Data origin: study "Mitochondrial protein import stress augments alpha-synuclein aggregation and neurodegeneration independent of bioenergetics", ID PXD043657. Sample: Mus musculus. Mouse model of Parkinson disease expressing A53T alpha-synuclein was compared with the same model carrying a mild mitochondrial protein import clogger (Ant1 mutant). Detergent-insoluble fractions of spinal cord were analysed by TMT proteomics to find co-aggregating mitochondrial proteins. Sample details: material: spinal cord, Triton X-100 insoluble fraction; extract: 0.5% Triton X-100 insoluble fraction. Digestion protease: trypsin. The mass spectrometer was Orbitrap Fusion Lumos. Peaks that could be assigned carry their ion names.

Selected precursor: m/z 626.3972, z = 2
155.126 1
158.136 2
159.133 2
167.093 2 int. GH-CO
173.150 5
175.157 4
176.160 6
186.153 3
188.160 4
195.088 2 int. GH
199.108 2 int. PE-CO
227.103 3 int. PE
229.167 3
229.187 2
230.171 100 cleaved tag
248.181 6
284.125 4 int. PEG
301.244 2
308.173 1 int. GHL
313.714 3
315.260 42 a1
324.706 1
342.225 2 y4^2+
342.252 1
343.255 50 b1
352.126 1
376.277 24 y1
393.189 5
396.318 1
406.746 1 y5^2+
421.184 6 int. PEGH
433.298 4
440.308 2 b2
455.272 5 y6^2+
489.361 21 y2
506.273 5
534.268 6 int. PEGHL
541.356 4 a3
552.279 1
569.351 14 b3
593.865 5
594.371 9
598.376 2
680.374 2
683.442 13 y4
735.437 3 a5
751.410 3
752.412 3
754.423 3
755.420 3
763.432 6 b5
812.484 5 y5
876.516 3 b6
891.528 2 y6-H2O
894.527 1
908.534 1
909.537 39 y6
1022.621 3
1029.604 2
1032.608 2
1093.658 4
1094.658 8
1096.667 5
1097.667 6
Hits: {"[TMT6plex]-LPEGHLK[TMT6plex]": 0.98}
Calculated mass: 1250.7753 Da | Cleavages seen: 5 of 6 | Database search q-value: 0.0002 | Protein match: Heat shock 70 kDa protein 12A (Hspa12a, Q8K0U4) | Neutral mass: 1250.780 Da | Residues the ladder does not order: G4-H5